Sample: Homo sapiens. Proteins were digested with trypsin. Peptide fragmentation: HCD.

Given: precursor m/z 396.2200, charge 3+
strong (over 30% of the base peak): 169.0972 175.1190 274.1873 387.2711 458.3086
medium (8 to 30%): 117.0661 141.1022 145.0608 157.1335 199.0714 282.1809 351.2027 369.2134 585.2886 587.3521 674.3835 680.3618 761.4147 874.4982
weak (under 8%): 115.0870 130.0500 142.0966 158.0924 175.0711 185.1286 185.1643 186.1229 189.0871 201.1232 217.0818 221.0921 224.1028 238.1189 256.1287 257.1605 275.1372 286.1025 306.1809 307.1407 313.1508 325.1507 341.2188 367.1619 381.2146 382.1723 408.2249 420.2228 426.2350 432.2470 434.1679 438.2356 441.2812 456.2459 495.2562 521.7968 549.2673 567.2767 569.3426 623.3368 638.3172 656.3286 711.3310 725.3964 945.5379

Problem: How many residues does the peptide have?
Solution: The peptide is 12 residues long.

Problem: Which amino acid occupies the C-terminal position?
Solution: Arginine, R.

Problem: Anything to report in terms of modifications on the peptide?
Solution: No.

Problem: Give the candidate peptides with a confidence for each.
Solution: GSPALSSEALVR
Estimated confidence: secure

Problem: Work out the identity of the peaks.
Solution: y4 458.3086 | y2 274.1873 | y3 387.2711 | internal PA 169.0972 | y1 175.1190 | b2 145.0608 | internal PA-CO 141.1022 | internal PAL 282.1809 | a2 117.0661 | y7 761.4147 | y5 587.3521 | y8 874.4982 | internal SE-H2O 199.0714 | internal AL-CO 157.1335 | y6 674.3835 | internal PALSSE 585.2886 | internal SPAL 369.2134 | y2-NH3 257.1605 | b5 426.2350 | y5-H2O 569.3426 | internal AL 185.1286 | b4 313.1508 | y9 945.5379 | b5-H2O 408.2249 | internal SE 217.0818 | b6-H2O 495.2562 | internal PALSS 456.2459 | y1-NH3 158.0924 | b3-H2O 224.1028 | internal SPA 256.1287 | internal SE-CO 189.0871 | internal SPA-H2O 238.1189 | internal SS 175.0711 | b8-H2O 711.3310 | y10++ 521.7968 | y4-NH3 441.2812 | internal LS 201.1232 | y7++ 381.2146

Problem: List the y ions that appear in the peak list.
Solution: y1, y2, y3, y4, y5, y6, y7, y8, y9 and y10.

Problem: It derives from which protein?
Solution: Protocadherin beta-2 (PCDHB2, Q9Y5E7), residues 539 to 550 (shared; other genes: 11).

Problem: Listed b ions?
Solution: b2, b4 and b5.

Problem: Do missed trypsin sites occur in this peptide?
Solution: No missed sites.